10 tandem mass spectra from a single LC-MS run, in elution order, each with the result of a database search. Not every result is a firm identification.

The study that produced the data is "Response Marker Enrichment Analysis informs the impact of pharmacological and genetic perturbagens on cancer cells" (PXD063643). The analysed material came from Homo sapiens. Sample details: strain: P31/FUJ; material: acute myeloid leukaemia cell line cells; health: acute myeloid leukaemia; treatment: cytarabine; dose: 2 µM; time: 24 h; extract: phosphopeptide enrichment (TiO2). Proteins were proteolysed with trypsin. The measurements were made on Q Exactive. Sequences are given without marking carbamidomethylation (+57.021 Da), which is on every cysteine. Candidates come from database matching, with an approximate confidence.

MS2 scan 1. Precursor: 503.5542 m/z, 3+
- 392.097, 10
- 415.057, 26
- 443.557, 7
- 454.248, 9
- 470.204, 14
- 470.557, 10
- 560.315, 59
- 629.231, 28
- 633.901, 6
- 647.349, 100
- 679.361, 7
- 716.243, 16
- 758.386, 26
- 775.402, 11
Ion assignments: y5+ at 560.32, y6+ +S at 647.35, y7+ +Q at 775.40, b3+ +SHS[+79.9663] at 392.10, y7-NH3+ at 758.39, b7-H2O+ at 716.24
Top hit: SHS[+79.9663]PSASQSGSQLR
Confidence: moderate, 65%
Lower-ranked matches: S[+79.9663]HSPSASQSGSQLR - very weak, 20%
The doubt is over which residue is modified.

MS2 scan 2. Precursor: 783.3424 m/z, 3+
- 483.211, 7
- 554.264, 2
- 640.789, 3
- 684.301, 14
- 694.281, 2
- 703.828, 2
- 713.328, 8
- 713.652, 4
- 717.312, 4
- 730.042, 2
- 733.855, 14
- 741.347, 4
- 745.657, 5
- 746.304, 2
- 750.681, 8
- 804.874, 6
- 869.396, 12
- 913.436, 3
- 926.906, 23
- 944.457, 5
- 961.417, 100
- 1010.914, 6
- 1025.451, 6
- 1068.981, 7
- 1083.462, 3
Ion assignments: y6+ at 694.28, y8++ +RD at 483.21, y11++ +SLD at 640.79, y12++ +S at 684.30, y14++ +QL at 804.87, y15++ +E at 869.40, y16++ +D at 926.91, y17-H3PO4++ at 961.42, y18-H3PO4++ at 1025.45, y19-H3PO4++ at 1068.98, precursor-H3PO4+++ at 750.68
Top hit: LSKS[+79.9663]DEQLSSLDRDSGQCSR
Confidence: strong, 90%
Lower-ranked matches: LS[+79.9663]KSDEQLSSLDRDSGQCSR - very weak, 10%
The doubt is over which residue is modified.

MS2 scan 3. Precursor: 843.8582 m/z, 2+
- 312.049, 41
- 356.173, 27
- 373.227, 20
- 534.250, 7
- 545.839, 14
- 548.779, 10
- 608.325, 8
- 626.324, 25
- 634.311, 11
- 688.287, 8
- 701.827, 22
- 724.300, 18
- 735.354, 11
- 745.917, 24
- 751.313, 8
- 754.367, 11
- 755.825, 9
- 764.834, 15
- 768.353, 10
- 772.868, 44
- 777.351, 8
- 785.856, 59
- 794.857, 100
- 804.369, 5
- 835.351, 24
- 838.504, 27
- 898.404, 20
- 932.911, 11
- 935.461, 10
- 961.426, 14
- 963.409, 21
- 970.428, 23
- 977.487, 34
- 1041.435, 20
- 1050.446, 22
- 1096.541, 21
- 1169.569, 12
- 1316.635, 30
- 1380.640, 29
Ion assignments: y3+ +PTR at 373.23, y6+ +PSS[+79.9663] at 724.30, b3+ +AHF at 356.17, b6+ +NAM[+15.9949] at 688.29, b7+ +F at 835.35, b8+ +Q at 963.41, y6-H3PO4+ at 626.32, y12-H3PO4+ at 1380.64, precursor-H3PO4++ at 794.86
Top hit: AHFNAM[+15.9949]FQPSS[+79.9663]PTR
Confidence: weak, 55%
Lower-ranked matches: AHFNAM[+15.9949]FQPSSPT[+79.9663]R - very weak, 20%; AHFNAM[+15.9949]FQPS[+79.9663]SPTR - very weak, 15%
The doubt is over which residue is modified.

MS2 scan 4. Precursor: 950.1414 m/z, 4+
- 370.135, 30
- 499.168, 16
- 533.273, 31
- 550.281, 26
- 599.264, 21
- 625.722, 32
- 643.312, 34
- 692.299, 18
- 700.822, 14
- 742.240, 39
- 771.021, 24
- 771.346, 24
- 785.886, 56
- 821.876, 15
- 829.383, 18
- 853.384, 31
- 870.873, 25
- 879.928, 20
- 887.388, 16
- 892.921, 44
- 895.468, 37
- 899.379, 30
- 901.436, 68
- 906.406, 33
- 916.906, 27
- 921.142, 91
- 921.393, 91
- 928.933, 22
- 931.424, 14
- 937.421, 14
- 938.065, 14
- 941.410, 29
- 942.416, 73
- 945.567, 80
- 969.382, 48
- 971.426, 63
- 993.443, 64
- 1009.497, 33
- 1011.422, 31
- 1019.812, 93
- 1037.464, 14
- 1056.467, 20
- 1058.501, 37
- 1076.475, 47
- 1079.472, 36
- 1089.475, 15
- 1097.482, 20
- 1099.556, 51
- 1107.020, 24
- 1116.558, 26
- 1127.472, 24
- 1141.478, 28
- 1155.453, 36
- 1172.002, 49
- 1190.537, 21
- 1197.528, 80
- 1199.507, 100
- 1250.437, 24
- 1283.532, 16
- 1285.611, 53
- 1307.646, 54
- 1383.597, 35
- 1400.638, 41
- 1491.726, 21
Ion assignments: y7+ at 906.41, y8+ +S at 993.44, y10+ +GF at 1197.53, y10++ at 599.26, y12+ +GE at 1383.60, y12++ at 692.30, y5-H3PO4+ at 533.27, y8-H3PO4+ at 895.47, y10-H3PO4+ at 1099.56, y10-H3PO4++ at 550.28, y12-H3PO4+ at 1285.61, y12-H3PO4++ at 643.31, y13-H3PO4+ at 1400.64, y13-H3PO4++ at 700.82, y18-H3PO4++ at 971.43, y18-H2O++ at 1011.42, y20-H3PO4++ at 1079.47, b4-NH3+ at 499.17, b6-NH3+ at 742.24, b8-H2O+ at 969.38, b10-H2O+ at 1155.45, b11-H2O+ at 1283.53, b17-H2O++ at 899.38
Top hit: QEEEQDLDGEKGPSSEGPEEEDGEGFSFKYS[+79.9663]PGK
Confidence: weak, 60%
Lower-ranked matches: none

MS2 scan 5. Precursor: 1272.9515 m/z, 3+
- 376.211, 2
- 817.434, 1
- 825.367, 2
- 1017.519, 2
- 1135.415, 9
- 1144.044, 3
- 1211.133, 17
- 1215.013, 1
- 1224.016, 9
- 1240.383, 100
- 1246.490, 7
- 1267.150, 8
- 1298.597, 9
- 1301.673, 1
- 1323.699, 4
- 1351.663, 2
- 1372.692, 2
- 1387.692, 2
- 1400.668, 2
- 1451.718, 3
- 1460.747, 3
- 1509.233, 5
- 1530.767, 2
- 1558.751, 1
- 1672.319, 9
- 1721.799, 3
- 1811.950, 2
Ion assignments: y9+ at 817.43, y11+ +AE at 1017.52, y14+ +GQV at 1301.67, y16+ +TQ at 1530.77, y19+ +PAI at 1811.95, y25++ at 1211.13, y27++ +RS[+79.9663] at 1372.69, y30++ +SAD at 1509.23, b16++ at 825.37, b23++ at 1144.04, b28++ at 1400.67, y27-H3PO4++ at 1323.70, b14-H3PO4+ at 1298.60, b28-H3PO4++ at 1351.66, b30-H3PO4++ at 1451.72, b35-H3PO4++ at 1672.32
Top hit: SLDGAAAVDSADRS[+79.9663]PRPTSAPAITQGQVAEGGVLDASAK
Confidence: strong, 85%
Lower-ranked matches: none

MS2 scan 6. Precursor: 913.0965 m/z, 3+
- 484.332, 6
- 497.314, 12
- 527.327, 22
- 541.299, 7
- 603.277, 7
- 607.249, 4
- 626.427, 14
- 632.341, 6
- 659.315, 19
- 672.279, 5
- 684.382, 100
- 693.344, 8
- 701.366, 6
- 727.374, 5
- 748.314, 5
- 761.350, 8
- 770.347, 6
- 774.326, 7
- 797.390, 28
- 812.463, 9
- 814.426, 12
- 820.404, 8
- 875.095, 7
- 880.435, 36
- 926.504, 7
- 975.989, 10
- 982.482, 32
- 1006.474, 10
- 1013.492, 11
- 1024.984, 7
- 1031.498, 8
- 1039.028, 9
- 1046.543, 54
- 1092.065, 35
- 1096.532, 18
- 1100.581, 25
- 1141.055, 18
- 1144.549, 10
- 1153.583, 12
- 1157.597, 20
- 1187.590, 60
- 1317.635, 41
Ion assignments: y7+ at 684.38, y8+ +K at 812.46, y11+ +SNS at 1100.58, y13+ +GC at 1317.64, y13++ at 659.32, y15++ +FE at 797.39, y19++ at 982.48, y20++ +L at 1039.03, y21++ +D at 1096.53, b6+ at 774.33, b10+ at 1144.55, y23-H3PO4++ at 1187.59, b8-H3PO4+ at 820.40, b10-H3PO4+ at 1046.54, precursor-H3PO4+++ at 880.44
Top hit: HQS[+79.9663]LDLGSLLFEGCSNSKPVNAAGR
Confidence: strong, 90%
Lower-ranked matches: none

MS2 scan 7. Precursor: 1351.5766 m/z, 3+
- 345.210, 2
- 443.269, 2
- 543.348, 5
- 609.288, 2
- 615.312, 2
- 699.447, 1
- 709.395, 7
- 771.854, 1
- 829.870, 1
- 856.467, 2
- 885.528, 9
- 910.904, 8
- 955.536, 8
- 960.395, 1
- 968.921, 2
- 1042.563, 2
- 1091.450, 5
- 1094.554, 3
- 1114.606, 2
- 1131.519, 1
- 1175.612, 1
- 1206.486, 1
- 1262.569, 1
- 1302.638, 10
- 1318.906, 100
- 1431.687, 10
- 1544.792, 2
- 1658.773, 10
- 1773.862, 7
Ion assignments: y5+ at 543.35, y6+ +R at 699.45, y7+ +W at 885.53, y7++ at 443.27, y9+ +ND at 1114.61, y10++ +D at 615.31, b6+ at 709.40, b7+ +F at 856.47, b8+ +V at 955.54, b9+ +S at 1042.56, b11+ +ME at 1302.64, b12+ +E at 1431.69, b13+ +L at 1544.79, b15+ +ND at 1773.86, y13-H3PO4++ at 771.85, y15-H3PO4++ at 910.90, y18-H3PO4++ at 1091.45, precursor-H3PO4+++ at 1318.91
Top hit: NRPLLDFVSMEELNDMDDYDS[+79.9663]EDDNDWRPTVVK
Confidence: strong, 90%
Lower-ranked matches: none

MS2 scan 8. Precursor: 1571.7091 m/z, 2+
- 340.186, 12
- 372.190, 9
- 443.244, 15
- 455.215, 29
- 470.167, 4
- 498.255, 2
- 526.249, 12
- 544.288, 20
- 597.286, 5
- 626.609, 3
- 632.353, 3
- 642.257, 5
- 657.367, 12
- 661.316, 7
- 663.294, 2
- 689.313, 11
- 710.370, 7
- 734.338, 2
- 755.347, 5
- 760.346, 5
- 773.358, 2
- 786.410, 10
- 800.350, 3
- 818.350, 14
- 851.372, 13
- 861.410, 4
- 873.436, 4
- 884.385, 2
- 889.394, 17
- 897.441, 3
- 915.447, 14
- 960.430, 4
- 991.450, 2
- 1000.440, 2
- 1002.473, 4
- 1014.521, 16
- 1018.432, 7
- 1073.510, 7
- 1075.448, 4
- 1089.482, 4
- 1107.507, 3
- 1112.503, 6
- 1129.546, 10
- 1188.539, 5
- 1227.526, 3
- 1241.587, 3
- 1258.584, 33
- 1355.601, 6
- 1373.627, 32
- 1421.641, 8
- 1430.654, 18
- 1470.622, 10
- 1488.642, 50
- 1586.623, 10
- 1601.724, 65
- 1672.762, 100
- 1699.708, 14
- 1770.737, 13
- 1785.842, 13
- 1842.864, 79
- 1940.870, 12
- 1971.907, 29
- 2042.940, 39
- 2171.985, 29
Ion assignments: y3+ +S[+79.9663]QR at 470.17, y5+ +TA at 642.26, y6+ +L at 755.35, y7+ +E at 884.39, y9+ +VE at 1112.50, y10+ +D at 1227.53, y13+ +DDE at 1586.62, y14+ +L at 1699.71, y15+ +A at 1770.74, y17+ +GL at 1940.87, b7+ at 710.37, b8+ +Y at 873.44, b9+ +E at 1002.47, b10+ +A at 1073.51, y4-H3PO4+ at 443.24, y5-H3PO4+ at 544.29, y6-H3PO4+ at 657.37, y7-H3PO4+ at 786.41, y8-H3PO4+ at 915.45, y9-H3PO4+ at 1014.52, y10-H3PO4+ at 1129.55, y11-H3PO4+ at 1258.58, y12-H3PO4+ at 1373.63, y13-H3PO4+ at 1488.64, y14-H3PO4+ at 1601.72, y15-H3PO4+ at 1672.76, y16-H3PO4+ at 1785.84, y17-H3PO4+ at 1842.86, y18-H3PO4+ at 1971.91, y19-H3PO4+ at 2042.94, y20-H3PO4+ at 2171.99, y26-H3PO4++ at 1430.65, y26-H2O++ at 1470.62, b12-H2O+ at 1241.59, int IPE at 340.19, int PELD at 455.22, int PELDA at 526.25, int PELDAY at 689.31
Top hit: AIPELDAYEAEGLALDDEDVEELTAS[+79.9663]QR
Confidence: strong, 95%
Lower-ranked matches: none

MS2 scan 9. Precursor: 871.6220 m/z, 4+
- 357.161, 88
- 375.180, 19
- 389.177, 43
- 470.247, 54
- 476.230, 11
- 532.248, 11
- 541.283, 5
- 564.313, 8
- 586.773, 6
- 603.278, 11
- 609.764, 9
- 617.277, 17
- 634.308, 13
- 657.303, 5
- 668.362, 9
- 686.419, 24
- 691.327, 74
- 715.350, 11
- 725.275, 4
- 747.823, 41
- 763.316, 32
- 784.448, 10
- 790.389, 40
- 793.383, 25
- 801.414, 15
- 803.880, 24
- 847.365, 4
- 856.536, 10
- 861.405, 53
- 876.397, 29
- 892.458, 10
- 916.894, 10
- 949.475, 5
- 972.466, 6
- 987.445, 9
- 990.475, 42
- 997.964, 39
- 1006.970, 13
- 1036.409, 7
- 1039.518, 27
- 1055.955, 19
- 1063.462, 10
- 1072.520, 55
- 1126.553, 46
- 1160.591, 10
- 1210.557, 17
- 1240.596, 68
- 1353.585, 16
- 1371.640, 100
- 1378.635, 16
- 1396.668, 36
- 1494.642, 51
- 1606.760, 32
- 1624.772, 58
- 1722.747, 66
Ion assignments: y4+ at 476.23, y6+ +SA at 634.31, y7+ +G at 691.33, y8+ +V at 790.39, y10+ +EA at 990.48, y12+ +GI at 1160.59, b8+ at 784.45, y6-NH3+ at 617.28, y10-H2O+ at 972.47, b7-NH3+ at 668.36
Top hit: NVLSSLAVYAEDS[+79.9663]EPES[+79.9663]DGEAGIEAVGSAAEEK
Confidence: very weak, 10%
Lower-ranked matches: NVLS[+79.9663]S[+79.9663]LAVYAEDSEPESDGEAGIEAVGSAAEEK - very weak, 10%; NVLS[+79.9663]SLAVYAEDS[+79.9663]EPESDGEAGIEAVGSAAEEK - very weak, 5%; NVLSS[+79.9663]LAVYAEDS[+79.9663]EPESDGEAGIEAVGSAAEEK - very weak, 5%
The doubt is over which residue is modified.

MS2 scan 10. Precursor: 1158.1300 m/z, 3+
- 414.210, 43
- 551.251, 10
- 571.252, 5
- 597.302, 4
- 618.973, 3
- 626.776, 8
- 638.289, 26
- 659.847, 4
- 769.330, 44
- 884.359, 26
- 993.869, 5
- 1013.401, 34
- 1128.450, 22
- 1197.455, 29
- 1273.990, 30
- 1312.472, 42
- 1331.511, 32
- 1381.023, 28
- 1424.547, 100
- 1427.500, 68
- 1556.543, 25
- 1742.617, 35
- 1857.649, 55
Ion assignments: y4+ at 551.25, y5+ +S at 638.29, y6+ +M at 769.33, y7+ +D at 884.36, y8+ +E at 1013.40, b3+ +LNW at 414.21, y10-H3PO4+ at 1197.46, y11-H3PO4+ at 1312.47, y12-H3PO4+ at 1427.50, y13-H3PO4+ at 1556.54, y14-H3PO4+ at 1742.62, y15-H3PO4+ at 1857.65, y20-H3PO4++ at 1273.99, y21-H3PO4++ at 1331.51, y22-H3PO4++ at 1381.02, y23-H3PO4++ at 1424.55, b5-NH3+ at 597.30
Top hit: LNWLSVDFNNWKDWEDDS[+79.9663]DEDMSNFDR
Confidence: very strong, 99%
Lower-ranked matches: none